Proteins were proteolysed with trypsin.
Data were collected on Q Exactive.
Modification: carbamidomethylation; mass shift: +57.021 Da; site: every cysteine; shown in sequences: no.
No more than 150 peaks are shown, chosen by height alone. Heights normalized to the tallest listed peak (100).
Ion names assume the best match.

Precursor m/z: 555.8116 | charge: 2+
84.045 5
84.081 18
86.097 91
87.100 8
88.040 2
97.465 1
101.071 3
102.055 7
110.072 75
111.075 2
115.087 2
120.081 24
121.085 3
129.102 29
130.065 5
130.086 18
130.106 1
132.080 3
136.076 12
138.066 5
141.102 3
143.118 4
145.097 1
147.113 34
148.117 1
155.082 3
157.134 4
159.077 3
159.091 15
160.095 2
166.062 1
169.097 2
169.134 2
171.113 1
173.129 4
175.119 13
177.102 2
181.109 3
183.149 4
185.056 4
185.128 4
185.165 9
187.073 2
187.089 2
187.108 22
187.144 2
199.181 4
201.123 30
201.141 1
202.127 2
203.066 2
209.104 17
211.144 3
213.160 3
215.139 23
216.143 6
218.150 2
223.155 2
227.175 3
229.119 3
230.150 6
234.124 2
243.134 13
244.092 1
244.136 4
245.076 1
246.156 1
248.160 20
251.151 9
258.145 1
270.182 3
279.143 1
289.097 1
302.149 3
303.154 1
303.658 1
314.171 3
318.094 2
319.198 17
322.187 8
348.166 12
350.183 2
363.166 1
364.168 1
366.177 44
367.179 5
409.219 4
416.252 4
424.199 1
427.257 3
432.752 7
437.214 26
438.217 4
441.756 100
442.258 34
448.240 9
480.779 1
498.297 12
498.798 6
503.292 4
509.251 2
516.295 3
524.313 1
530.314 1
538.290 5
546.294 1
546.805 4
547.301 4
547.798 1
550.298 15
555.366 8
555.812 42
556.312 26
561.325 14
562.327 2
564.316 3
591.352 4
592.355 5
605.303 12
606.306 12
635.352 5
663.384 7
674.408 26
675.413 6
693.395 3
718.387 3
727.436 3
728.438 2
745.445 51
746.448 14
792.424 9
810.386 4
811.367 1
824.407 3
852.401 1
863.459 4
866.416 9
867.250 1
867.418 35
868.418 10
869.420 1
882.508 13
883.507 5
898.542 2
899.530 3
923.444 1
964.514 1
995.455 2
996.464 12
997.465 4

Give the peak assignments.
147.11 -> y1 +K; 248.16 -> y2 +T; 319.20 -> y3 +A; 448.24 -> y4 +E; 561.33 -> y5 +L; 674.41 -> y6 +I; 745.45 -> y7 +A; 882.51 -> y8 +H; 441.76 -> y8++; 498.30 -> y9++ +L; 229.12 -> b2 +DL; 366.18 -> b3 +H; 437.21 -> b4 +A; 550.30 -> b5 +I; 663.38 -> b6 +L; 792.42 -> b7 +E; 863.46 -> b8 +A; 964.51 -> b9 +T; 129.10 -> y1-H2O; 130.09 -> y1-NH3; 230.15 -> y2-H2O; 727.44 -> y7-H2O; 432.75 -> y8-H2O++; 348.17 -> b3-H2O; 88.04 -> a1; 201.12 -> a2; 409.22 -> a4; 546.81 -> parent-H2O++; 555.81 -> parent++; 157.13 -> internal AI-CO; 181.11 -> internal HA-CO; 185.13 -> internal AI; 199.18 -> internal IL-CO; 209.10 -> internal HA; 215.14 -> internal LE-CO; 223.16 -> internal LH-CO; 227.18 -> internal IL; 243.13 -> internal LE; 251.15 -> internal LH; 314.17 -> internal LEA; 322.19 -> internal LHA; 427.26 -> internal AILE; 84.05 -> E-H2O immonium; 84.08 -> K-NH3 immonium; 86.10 -> L/I immonium; 102.06 -> E immonium; 110.07 -> H immonium; 87.10 -> L/I immonium isotope; 111.08 -> H immonium isotope; 130.11 -> y1-H2O isotope; 148.12 -> y1 isotope; 202.13 -> a2 isotope; 216.14 -> internal LE-CO isotope; 244.14 -> internal LE isotope; 367.18 -> b3 isotope; 438.22 -> b4 isotope; 442.26 -> y8++ isotope; 498.80 -> y9++ isotope; 556.31 -> parent++ isotope; 562.33 -> y5 isotope; 675.41 -> y6 isotope; 728.44 -> y7-H2O isotope; 746.45 -> y7 isotope; 883.51 -> y8 isotope

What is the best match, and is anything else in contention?
1. DLHAILEATK	99%

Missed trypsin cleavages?
No missed cleavages.

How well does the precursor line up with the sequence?
The computed m/z is 555.8113; the error is therefore +0.5 ppm.

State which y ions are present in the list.
y1, y2, y3, y4, y5, y6, y7, y8 and y9.